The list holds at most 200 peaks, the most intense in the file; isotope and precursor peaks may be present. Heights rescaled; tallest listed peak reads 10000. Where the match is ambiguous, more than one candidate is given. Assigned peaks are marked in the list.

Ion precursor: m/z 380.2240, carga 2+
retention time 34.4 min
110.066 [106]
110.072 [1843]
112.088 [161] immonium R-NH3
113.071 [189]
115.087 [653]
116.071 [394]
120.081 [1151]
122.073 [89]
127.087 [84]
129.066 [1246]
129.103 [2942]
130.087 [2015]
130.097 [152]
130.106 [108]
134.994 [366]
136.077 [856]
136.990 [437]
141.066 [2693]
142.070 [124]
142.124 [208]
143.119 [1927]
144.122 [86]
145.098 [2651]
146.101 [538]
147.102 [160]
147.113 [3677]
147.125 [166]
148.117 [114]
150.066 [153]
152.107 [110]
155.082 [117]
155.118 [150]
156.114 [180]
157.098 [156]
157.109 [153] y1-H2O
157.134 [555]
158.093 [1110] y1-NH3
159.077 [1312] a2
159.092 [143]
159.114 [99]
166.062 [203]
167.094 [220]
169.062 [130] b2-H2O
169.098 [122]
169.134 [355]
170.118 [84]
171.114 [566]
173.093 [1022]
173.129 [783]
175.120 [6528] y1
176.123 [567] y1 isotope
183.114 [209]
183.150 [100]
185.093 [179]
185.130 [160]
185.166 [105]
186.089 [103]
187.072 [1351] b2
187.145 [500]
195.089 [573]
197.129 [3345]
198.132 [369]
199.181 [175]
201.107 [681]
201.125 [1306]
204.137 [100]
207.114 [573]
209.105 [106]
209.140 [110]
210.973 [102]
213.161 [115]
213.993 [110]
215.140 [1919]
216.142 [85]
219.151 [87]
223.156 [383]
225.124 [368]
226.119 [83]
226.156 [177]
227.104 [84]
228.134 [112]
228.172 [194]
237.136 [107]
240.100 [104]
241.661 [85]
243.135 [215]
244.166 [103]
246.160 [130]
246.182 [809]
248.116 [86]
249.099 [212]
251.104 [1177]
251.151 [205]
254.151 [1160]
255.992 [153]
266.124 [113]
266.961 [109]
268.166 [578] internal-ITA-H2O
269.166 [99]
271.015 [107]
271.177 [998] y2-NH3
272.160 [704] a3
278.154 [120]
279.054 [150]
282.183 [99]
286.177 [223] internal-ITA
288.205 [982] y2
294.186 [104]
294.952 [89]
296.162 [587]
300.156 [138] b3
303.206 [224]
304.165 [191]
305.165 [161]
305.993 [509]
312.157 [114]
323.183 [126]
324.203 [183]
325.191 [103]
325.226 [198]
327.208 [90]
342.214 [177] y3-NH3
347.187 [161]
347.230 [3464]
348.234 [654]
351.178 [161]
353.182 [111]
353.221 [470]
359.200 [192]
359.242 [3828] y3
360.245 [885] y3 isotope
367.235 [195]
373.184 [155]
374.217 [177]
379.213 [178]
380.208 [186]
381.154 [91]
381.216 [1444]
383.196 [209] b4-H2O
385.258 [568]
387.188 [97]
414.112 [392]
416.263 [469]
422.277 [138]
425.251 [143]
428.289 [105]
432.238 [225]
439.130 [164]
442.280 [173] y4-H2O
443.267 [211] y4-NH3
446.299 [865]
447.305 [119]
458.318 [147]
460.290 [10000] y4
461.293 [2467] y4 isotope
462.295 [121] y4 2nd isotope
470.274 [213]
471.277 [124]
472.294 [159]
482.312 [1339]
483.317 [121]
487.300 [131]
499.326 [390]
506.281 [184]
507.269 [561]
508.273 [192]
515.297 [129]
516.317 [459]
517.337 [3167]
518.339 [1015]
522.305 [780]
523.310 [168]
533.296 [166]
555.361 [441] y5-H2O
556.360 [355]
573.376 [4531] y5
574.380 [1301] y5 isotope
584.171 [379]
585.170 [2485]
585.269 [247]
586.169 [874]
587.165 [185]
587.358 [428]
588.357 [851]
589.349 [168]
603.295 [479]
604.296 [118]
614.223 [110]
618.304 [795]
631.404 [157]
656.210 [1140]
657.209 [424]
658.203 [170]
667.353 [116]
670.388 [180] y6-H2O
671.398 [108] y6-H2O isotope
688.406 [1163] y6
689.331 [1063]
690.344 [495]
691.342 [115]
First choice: AN[Deamidated]ITAIR
Conf.: firm
Mods: deamidation on N2
Formula: C32H58N10O11
Monoisotopic mass: 758.4287 Da
Measured neutral mass: 758.433 Da

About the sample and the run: Material from Homo sapiens was analysed. Enzyme: trypsin. Frag. method: HCD.